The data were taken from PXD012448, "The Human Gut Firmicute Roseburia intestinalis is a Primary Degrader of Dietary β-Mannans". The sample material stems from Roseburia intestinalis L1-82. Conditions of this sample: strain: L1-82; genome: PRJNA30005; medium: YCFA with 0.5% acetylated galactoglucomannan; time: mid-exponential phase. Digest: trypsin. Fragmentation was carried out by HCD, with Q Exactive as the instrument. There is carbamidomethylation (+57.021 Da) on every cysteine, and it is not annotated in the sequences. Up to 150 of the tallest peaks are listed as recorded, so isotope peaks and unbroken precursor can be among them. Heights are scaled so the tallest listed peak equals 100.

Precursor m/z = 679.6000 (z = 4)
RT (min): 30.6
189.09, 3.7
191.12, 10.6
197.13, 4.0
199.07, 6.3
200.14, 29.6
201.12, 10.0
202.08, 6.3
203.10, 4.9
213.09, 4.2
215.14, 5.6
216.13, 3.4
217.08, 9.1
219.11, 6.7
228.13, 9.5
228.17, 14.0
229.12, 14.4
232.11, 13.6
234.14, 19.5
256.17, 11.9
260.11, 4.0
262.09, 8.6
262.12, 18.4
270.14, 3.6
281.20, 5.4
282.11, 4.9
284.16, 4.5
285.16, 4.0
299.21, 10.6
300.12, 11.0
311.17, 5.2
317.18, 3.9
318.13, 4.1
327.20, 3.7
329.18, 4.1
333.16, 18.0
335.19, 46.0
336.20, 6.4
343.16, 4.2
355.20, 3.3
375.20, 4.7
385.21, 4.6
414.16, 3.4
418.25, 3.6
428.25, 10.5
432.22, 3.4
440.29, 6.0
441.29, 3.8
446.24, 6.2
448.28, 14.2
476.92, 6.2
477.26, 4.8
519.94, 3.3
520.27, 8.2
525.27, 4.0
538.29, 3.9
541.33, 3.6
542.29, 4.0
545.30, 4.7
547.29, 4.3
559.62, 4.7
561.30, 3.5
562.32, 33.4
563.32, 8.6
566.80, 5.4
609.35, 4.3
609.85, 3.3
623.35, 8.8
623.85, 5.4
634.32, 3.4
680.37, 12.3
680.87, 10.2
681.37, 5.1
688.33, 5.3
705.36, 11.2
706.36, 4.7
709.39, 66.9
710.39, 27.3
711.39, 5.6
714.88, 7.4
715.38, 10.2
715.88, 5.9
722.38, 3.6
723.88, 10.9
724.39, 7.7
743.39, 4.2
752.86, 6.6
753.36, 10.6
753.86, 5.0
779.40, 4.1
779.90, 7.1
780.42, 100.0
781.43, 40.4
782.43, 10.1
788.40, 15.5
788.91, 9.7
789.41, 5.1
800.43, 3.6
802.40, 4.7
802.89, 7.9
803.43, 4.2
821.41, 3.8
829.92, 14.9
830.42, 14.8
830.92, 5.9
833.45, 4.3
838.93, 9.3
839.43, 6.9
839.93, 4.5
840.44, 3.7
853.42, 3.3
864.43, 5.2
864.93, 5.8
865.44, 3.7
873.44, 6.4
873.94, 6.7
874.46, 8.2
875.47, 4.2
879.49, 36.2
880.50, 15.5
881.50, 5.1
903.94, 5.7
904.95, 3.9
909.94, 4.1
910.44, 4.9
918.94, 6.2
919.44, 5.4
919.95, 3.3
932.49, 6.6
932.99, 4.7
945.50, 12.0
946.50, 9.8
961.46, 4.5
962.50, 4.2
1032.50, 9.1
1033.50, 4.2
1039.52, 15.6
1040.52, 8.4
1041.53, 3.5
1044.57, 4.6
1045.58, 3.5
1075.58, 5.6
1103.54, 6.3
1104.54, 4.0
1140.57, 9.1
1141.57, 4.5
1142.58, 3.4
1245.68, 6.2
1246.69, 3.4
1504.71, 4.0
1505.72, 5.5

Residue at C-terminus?
Lysine, written K.

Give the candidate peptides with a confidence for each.
AKVENYKELGLNSETCVAFNITSK
Confidence: high

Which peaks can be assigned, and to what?
780.42: y7 | 709.39: y6 | 335.19: y3 | 781.43: y7 isotope | 879.49: y8 | 562.32: y5 | 200.14: b2 | 710.39: y6 isotope | 234.14: y2 | 262.12: internal FN | 333.16: internal AFN | 1039.52: y9 | 880.50: y8 isotope | 788.40: b14(2+) | 829.92: b15-H2O(2+) | 830.42: b15-H2O(2+) isotope | 229.12: internal VE | 448.28: y4 | 228.17: internal KV | 232.11: internal CV-CO | 705.36: b6 | 300.12: internal SET-H2O | 723.88: b13(2+) | 191.12: internal AF-CO | 299.21: b3 | 428.25: b4 | 715.38: b13-NH3(2+) | 782.43: y7 2nd isotope | 201.12: internal VE-CO | 788.91: b14(2+) isotope | 228.13: internal LN | 838.93: b15(2+) | 217.08: internal SE | 1140.57: y10 | 623.35: b11(2+) | 262.09: internal TC | 563.32: y5 isotope | 1040.52: y9 isotope | 520.27: y9(2+) | 724.39: b13(2+) isotope | 714.88: b13-H2O(2+) | 779.90: b14-NH3(2+) | 839.43: b15(2+) isotope | 219.11: internal AF | 336.20: y3 isotope | 199.07: internal SE-H2O | 202.08: internal NS | 1245.68: b11 | 918.94: b16(2+) | 446.24: internal AFNI | 715.88: b13-NH3(2+) isotope | 830.92: b15-H2O(2+) 2nd isotope | 215.14: internal IT | 711.39: y6 2nd isotope | 1075.58: b9 | 623.85: b11(2+) isotope | 281.20: b3-H2O | 566.80: b10(2+) | 919.44: b16(2+) isotope | 688.33: b6-NH3 | 311.17: internal NIT-H2O | 789.41: b14(2+) 2nd isotope | 881.50: y8 2nd isotope | 910.44: b16-H2O(2+) isotope | 375.20: internal FNI | 706.36: b6 isotope | 545.30: y5-NH3 | 559.62: b15(3+) | 839.93: b15(2+) 2nd isotope | 1141.57: y10 isotope | 833.45: b7 | 962.50: b8 | 343.16: internal VEN | 329.18: internal NIT | 909.94: b16-H2O(2+) | 779.40: b14-H2O(2+) | 318.13: internal SET | 525.27: b5-NH3 | 542.29: b5 | 197.13: internal IT-H2O | 260.11: internal CV | 285.16: internal GLN | 538.29: b9(2+) | 317.18: y3-H2O | 840.44: b15(2+) 3rd isotope | 189.09: internal TS | 1041.53: y9 2nd isotope | 216.13: y2-H2O | 1142.58: y10 2nd isotope | 1246.69: b11 isotope | 432.22: internal VAFN | 355.20: y6(2+) | 919.95: b16(2+) 2nd isotope

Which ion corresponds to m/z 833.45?
At m/z 833.45 the ion is b7, which denotes the first 7 residues (AKVENYK), charge 1+.